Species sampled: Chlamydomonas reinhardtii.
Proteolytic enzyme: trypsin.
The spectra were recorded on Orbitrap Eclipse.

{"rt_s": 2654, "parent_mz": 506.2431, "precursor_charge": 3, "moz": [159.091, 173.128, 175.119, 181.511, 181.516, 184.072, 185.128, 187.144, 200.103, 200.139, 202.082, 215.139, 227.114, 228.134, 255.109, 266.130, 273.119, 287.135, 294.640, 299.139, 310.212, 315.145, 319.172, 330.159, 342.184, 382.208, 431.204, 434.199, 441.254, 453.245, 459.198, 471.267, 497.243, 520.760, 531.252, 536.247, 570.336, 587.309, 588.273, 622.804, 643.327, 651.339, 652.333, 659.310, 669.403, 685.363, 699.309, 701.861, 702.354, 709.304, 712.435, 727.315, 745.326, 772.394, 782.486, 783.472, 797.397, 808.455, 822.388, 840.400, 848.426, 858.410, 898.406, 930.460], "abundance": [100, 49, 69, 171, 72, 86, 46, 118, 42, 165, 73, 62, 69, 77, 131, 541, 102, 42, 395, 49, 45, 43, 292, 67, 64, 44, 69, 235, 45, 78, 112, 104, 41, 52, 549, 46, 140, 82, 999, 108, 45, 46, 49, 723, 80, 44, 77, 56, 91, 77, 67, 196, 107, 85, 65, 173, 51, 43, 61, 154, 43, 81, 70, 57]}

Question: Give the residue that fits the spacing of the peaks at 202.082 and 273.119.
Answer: The spacing of 71.037 matches alanine (A), whose residue mass is 71.037.

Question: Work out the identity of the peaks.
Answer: [(175.119, "y1+ +R"), (319.172, "y3+ +GS"), (434.199, "y4+ +D"), (531.252, "y5+ +P"), (266.130, "y5++"), (588.273, "y6+ +G"), (294.640, "y6++"), (659.310, "y7+ +A"), (330.159, "y7++"), (772.394, "y8+ +L"), (930.460, "y10+ +GT"), (622.804, "y13++ +WGA"), (202.082, "b3+ +GGS"), (273.119, "b4+ +A"), (459.198, "b5+ +W"), (745.326, "b9+"), (858.410, "b10+ +L"), (520.760, "y12-H2O++"), (184.072, "b3-H2O+"), (255.109, "b4-H2O+"), (727.315, "b9-H2O+"), (840.400, "b10-H2O+"), (431.204, "a5+"), (185.128, "internal LA"), (187.144, "internal TL-CO"), (215.139, "internal TL"), (287.135, "internal GAGT"), (315.145, "internal AWG"), (159.091, "W immonium")]

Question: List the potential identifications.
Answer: GGSAWGAGTLAGPDGSR, probability 0.99

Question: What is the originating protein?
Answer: NAD(P)H dehydrogenase (quinone) (CHLRE_10g456100v5, Q19VH5), residues 159 to 175.